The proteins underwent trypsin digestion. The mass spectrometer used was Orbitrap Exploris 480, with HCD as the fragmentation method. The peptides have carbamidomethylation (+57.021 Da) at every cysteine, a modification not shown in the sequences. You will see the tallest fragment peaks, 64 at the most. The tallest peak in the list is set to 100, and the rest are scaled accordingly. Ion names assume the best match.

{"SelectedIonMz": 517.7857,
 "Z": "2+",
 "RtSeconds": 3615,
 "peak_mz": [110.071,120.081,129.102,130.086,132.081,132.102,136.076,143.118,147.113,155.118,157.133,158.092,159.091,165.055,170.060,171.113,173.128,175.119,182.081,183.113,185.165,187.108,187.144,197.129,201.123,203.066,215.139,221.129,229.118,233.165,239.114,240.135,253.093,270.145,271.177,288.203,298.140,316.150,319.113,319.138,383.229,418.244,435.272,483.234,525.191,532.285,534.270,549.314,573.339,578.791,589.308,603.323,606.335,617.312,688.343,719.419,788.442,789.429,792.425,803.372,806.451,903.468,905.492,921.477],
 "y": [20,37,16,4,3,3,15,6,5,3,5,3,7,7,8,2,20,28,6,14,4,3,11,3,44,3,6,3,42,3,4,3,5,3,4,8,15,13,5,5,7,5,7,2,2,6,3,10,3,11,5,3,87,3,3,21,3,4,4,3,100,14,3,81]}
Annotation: y1 +R at 175.119, y2 +I at 288.203, y3 +F at 435.272, y4 +N at 549.314, y5 +G at 606.335, y6 +L at 719.419, y7 +S at 806.451, y8 +D at 921.477, b2 +ID at 229.118, b3 +S at 316.150, y1-17 at 158.092, y2-17 at 271.177, y3-17 at 418.244, y4-17 at 532.285, y5-17 at 589.308, y7-18 at 788.442, y7-17 at 789.429, y8-18 at 903.468, b3-18 at 298.140, a2 at 201.123, internal LG-28 at 143.118, internal LG at 171.113, internal DS at 203.066, internal GNF at 319.138, imm. F at 120.081
Match: IDSLGNFIR
Confidence in the match: 99%
Runners-up: none
Precursor error: +1.2 ppm
Explained intensity: 70%
Precursor neutral mass: 1033.557 Da